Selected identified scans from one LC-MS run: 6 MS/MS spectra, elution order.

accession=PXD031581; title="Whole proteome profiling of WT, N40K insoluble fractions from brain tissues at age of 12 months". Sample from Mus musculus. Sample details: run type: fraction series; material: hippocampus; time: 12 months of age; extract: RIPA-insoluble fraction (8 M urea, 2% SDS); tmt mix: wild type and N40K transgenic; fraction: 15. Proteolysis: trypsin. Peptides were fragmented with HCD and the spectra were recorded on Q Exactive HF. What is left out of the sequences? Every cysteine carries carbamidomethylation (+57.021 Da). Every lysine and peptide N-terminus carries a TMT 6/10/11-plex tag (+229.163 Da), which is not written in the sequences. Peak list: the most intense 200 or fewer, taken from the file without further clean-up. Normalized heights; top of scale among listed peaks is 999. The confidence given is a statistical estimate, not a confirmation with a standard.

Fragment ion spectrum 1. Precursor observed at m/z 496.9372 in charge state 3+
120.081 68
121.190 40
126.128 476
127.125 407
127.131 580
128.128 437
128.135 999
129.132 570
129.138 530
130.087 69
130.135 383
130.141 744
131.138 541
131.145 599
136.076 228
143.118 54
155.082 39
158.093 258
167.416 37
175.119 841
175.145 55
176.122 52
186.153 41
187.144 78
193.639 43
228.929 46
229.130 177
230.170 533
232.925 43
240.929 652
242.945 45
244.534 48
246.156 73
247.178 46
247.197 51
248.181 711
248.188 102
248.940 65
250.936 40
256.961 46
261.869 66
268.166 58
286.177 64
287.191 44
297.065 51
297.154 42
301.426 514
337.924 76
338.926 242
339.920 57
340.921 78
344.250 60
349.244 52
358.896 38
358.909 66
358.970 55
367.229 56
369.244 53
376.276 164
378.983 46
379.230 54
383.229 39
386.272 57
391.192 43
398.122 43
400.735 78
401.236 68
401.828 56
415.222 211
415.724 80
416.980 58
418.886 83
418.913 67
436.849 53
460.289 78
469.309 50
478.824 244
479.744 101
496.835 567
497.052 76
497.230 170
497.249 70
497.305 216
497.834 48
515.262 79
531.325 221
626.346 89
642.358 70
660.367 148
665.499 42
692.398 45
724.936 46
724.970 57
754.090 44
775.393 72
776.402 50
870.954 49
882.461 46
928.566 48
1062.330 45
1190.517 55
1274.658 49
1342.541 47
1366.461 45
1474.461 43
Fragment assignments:
* 175.119 = y1
* 246.156 = y2
* 460.289 = y4
* 531.325 = y5
* 660.367 = y6
* 775.393 = y7
* 386.272 = b1
* 193.639 = b1++
* 415.222 = b5++
* 479.744 = b6++
* 515.262 = b7++
* 158.093 = y1-NH3
* 229.130 = y2-NH3
* 642.358 = y6-H2O
* 626.346 = b3-NH3
* 268.166 = int ATL-H2O
* 286.177 = int ATL
* 230.170 = cleaved tag
* 126.128 = tag reporter
* 127.125 = tag reporter
* 127.131 = tag reporter
* 128.128 = tag reporter
* 128.135 = tag reporter
* 129.132 = tag reporter
* 129.138 = tag reporter
* 130.135 = tag reporter
* 130.141 = tag reporter
* 131.138 = tag reporter
* 131.145 = tag reporter
* 176.122 = y1 iso1
* 415.724 = b5++ iso1
* 776.402 = y7 iso1
Peptide candidates:
  RQEADEATLAR (confidence 99%)
PTMs: only the fixed ones
Intensity explained: 58%
Source protein: Glial fibrillary acidic protein (Gfap, P03995)

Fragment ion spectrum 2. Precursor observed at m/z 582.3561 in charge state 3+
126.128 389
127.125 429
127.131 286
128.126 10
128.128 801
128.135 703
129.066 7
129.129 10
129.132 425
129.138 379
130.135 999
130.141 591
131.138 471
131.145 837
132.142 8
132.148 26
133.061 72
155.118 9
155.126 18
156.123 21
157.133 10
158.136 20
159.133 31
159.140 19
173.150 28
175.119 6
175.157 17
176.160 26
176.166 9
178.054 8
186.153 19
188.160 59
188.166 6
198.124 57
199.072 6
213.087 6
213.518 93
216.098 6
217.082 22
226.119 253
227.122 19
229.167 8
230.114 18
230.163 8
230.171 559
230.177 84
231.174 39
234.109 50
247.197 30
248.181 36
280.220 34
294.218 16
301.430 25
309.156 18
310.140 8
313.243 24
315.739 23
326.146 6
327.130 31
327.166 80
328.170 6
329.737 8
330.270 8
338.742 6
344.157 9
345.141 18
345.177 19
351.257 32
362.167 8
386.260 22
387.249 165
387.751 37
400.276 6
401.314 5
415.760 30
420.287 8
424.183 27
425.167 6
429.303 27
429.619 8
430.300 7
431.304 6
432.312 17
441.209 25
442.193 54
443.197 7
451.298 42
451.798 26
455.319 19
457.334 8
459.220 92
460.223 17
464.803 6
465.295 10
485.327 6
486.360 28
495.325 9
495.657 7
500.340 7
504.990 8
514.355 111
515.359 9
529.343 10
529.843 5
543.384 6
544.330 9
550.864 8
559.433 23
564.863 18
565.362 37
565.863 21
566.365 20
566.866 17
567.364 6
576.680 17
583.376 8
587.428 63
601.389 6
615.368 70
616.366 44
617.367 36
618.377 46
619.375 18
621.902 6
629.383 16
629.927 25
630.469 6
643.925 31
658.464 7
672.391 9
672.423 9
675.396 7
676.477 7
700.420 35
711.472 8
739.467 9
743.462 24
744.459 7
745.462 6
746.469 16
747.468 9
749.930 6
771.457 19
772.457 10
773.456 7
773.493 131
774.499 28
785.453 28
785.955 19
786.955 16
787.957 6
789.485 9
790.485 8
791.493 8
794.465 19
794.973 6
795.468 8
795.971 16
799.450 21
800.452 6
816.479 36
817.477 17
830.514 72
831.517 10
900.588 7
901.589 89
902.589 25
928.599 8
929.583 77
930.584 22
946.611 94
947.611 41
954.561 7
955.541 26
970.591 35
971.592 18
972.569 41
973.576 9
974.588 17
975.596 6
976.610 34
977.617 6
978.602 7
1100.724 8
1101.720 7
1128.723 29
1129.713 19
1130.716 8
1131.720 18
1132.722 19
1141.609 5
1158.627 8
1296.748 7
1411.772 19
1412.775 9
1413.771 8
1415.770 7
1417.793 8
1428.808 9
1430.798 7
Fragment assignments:
* 133.061 = y1
* 234.109 = y2
* 362.167 = y3
* 459.220 = y4
* 816.479 = y5
* 972.569 = y7
* 1158.627 = y9
* 587.428 = b1
* 294.218 = b1++
* 658.464 = b2
* 329.737 = b2++
* 773.493 = b3
* 387.249 = b3++
* 830.514 = b4
* 415.760 = b4++
* 929.583 = b5
* 465.295 = b5++
* 643.925 = b6++
* 216.098 = y2-H2O
* 217.082 = y2-NH3
* 344.157 = y3-H2O
* 345.141 = y3-NH3
* 441.209 = y4-H2O
* 442.193 = y4-NH3
* 799.450 = y5-NH3
* 954.561 = y7-H2O
* 955.541 = y7-NH3
* 1141.609 = y9-NH3
* 559.433 = a1
* 630.469 = a2
* 901.589 = a5
* 576.680 = precursor-NH3+++
* 309.156 = int PQT-H2O
* 327.166 = int PQT
* 514.355 = int GVK
* 583.376 = int KPQ
* 629.383 = int DGVK
* 230.171 = cleaved tag
* 126.128 = tag reporter
* 127.125 = tag reporter
* 127.131 = tag reporter
* 128.126 = tag reporter
* 128.128 = tag reporter
* 128.135 = tag reporter
* 129.129 = tag reporter
* 129.132 = tag reporter
* 129.138 = tag reporter
* 130.135 = tag reporter
* 130.141 = tag reporter
* 131.138 = tag reporter
* 131.145 = tag reporter
* 132.142 = tag reporter iso1
* 132.148 = tag reporter iso1
* 231.174 = cleaved tag iso1
* 328.170 = int PQT iso1
* 387.751 = b3++ iso1
* 443.197 = y4-NH3 iso1
* 460.223 = y4 iso1
* 515.359 = int GVK iso1
* 774.499 = b3 iso1
* 800.452 = y5-NH3 iso1
* 817.477 = y5 iso1
* 831.517 = b4 iso1
* 902.589 = a5 iso1
* 930.584 = b5 iso1
* 973.576 = y7 iso1
Peptide candidates:
  KADGVKPQTN (confidence 99%)
PTMs: only the fixed ones
Intensity explained: 77%
Source protein: Calcium/calmodulin-dependent protein kinase type II subunit beta (Camk2b, P28652)

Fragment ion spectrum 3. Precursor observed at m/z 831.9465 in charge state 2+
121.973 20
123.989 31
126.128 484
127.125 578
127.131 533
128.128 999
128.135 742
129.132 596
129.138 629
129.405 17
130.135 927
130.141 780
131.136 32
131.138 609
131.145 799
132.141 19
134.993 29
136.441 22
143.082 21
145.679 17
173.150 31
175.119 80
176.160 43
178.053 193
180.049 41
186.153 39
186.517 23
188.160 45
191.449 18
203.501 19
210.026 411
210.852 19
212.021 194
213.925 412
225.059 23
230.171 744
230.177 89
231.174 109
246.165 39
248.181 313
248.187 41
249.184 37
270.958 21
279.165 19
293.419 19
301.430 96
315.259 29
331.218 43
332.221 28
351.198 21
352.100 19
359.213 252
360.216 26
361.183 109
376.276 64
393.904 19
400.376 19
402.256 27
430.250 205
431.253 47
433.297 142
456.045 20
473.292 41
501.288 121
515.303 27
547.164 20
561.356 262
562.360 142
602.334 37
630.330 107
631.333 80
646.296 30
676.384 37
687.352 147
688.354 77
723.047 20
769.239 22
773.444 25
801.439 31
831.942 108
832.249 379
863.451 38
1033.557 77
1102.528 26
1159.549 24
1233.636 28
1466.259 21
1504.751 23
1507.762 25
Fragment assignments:
* 376.276 = y1
* 433.297 = y2
* 561.356 = y4
* 676.384 = y5
* 359.213 = b1
* 430.250 = b2
* 501.288 = b3
* 630.330 = b4
* 687.352 = b5
* 331.218 = a1
* 402.256 = a2
* 473.292 = a3
* 602.334 = a4
* 230.171 = cleaved tag
* 126.128 = tag reporter
* 127.125 = tag reporter
* 127.131 = tag reporter
* 128.128 = tag reporter
* 128.135 = tag reporter
* 129.132 = tag reporter
* 129.138 = tag reporter
* 130.135 = tag reporter
* 130.141 = tag reporter
* 131.136 = tag reporter
* 131.138 = tag reporter
* 131.145 = tag reporter
* 132.141 = tag reporter iso1
* 231.174 = cleaved tag iso1
* 360.216 = b1 iso1
* 431.253 = b2 iso1
* 562.360 = y4 iso1
* 631.333 = b4 iso1
* 688.354 = b5 iso1
Peptide candidates:
  EAAEGLGEDGAGK selected as M+1 (confidence 99%)
PTMs: only the fixed ones
Intensity explained: 74%
Source protein: Capping protein inhibiting regulator of actin like (Cracdl, E9Q3M9)

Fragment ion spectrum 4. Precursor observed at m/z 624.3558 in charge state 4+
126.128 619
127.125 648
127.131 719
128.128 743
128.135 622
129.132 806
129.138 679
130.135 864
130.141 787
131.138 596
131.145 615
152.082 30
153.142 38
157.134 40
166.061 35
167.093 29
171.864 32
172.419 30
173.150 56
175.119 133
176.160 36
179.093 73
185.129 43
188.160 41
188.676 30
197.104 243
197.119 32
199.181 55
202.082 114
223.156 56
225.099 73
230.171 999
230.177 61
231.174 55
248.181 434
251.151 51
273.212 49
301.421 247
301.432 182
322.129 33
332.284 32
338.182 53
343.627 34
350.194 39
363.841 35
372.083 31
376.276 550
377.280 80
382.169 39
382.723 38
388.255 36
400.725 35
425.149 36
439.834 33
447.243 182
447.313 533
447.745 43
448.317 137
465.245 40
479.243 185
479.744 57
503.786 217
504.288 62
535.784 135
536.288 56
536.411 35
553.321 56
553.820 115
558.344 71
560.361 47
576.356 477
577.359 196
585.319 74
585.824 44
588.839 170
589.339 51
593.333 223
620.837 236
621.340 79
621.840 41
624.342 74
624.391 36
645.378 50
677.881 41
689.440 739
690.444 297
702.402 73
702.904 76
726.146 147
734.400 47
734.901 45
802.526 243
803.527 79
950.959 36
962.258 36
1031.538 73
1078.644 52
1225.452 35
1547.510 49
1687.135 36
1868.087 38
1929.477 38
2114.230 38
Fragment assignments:
* 376.276 = y1
* 447.313 = y2
* 576.356 = y3
* 689.440 = y4
* 802.526 = y5
* 479.243 = b6++
* 535.784 = b7++
* 585.319 = b8++
* 620.837 = b9++
* 734.400 = b11++
* 558.344 = y3-H2O
* 338.182 = int SHL
* 230.171 = cleaved tag
* 126.128 = tag reporter
* 127.125 = tag reporter
* 127.131 = tag reporter
* 128.128 = tag reporter
* 128.135 = tag reporter
* 129.132 = tag reporter
* 129.138 = tag reporter
* 130.135 = tag reporter
* 130.141 = tag reporter
* 131.138 = tag reporter
* 131.145 = tag reporter
* 231.174 = cleaved tag iso1
* 377.280 = y1 iso1
* 448.317 = y2 iso1
* 479.744 = b6++ iso1
* 536.288 = b7++ iso1
* 577.359 = y3 iso1
* 585.824 = b8++ iso1
* 621.340 = b9++ iso1
* 621.840 = b9++ iso2
* 690.444 = y4 iso1
* 734.901 = b11++ iso1
* 803.527 = y5 iso1
Peptide candidates:
  RAM[Oxidation]SHEIVALNSHLLEAK selected as M+1 (confidence 95%)
PTMs: oxidation on M3
Intensity explained: 73%
Source protein: Brain-enriched guanylate kinase-associated protein (Begain, Q68EF6)

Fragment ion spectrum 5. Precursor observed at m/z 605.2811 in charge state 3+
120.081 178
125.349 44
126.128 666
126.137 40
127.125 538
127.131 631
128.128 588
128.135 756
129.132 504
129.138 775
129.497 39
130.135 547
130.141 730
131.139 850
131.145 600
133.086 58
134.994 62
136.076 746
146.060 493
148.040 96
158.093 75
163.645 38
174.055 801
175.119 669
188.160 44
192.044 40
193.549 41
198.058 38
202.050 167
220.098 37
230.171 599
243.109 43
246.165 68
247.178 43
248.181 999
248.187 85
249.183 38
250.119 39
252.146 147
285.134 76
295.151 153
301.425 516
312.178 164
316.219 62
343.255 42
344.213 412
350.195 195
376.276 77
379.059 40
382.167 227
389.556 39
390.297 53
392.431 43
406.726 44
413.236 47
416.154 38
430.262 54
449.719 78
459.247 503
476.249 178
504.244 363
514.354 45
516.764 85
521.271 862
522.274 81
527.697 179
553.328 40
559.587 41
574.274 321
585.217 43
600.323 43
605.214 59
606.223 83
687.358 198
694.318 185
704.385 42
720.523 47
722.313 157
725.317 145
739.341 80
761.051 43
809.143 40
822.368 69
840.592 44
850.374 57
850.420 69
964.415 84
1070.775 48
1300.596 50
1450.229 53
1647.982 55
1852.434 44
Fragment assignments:
* 175.119 = y1
* 312.178 = y2
* 459.247 = y3
* 574.274 = y4
* 687.358 = y5
* 850.420 = y6
* 344.213 = b1
* 504.244 = b2
* 722.313 = b3
* 850.374 = b4
* 964.415 = b5
* 158.093 = y1-NH3
* 295.151 = y2-NH3
* 316.219 = a1
* 476.249 = a2
* 694.318 = a3
* 120.081 = imm F
* 136.076 = imm Y
* 230.171 = cleaved tag
* 126.128 = tag reporter
* 127.125 = tag reporter
* 127.131 = tag reporter
* 128.128 = tag reporter
* 128.135 = tag reporter
* 129.132 = tag reporter
* 129.138 = tag reporter
* 130.135 = tag reporter
* 130.141 = tag reporter
* 131.139 = tag reporter
* 131.145 = tag reporter
Peptide candidates:
  NCW[Dioxidation]QNYLDFHR (confidence 90%)
PTMs: dioxidation on W3
Intensity explained: 63%
Source protein: Cytochrome c oxidase subunit 6B1 (Cox6b1, P56391)

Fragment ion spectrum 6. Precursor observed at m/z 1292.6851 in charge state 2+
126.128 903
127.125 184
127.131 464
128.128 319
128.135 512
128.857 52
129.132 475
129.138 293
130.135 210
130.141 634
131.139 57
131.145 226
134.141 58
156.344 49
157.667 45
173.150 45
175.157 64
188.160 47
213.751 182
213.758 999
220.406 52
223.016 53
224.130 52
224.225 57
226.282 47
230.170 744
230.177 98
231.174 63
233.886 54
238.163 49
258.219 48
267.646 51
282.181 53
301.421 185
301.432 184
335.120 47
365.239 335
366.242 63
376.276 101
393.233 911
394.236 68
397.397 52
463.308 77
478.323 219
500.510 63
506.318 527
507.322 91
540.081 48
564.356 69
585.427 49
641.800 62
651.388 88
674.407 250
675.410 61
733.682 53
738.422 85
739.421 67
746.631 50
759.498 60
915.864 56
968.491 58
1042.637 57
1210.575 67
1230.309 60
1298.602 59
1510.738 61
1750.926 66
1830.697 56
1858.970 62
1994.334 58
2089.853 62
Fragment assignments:
* 376.276 = y1
* 463.308 = y2
* 564.356 = y3
* 651.388 = y4
* 738.422 = y5
* 1210.575 = y9
* 393.233 = b1
* 506.318 = b2
* 674.407 = b4
* 365.239 = a1
* 478.323 = a2
* 282.181 = int LPA
* 230.170 = cleaved tag
* 126.128 = tag reporter
* 127.125 = tag reporter
* 127.131 = tag reporter
* 128.128 = tag reporter
* 128.135 = tag reporter
* 129.132 = tag reporter
* 129.138 = tag reporter
* 130.135 = tag reporter
* 130.141 = tag reporter
* 131.139 = tag reporter
* 131.145 = tag reporter
* 231.174 = cleaved tag iso1
* 366.242 = a1 iso1
* 394.236 = b1 iso1
* 507.322 = b2 iso1
* 675.410 = b4 iso1
* 739.421 = y5 iso1
Peptide candidates:
  YLPAITSTPTVNENDSSTSK selected as M+1 (confidence 90%)
PTMs: only the fixed ones
Intensity explained: 69%
Source protein: Pericentriolar material 1 protein (Pcm1, Q9R0L6)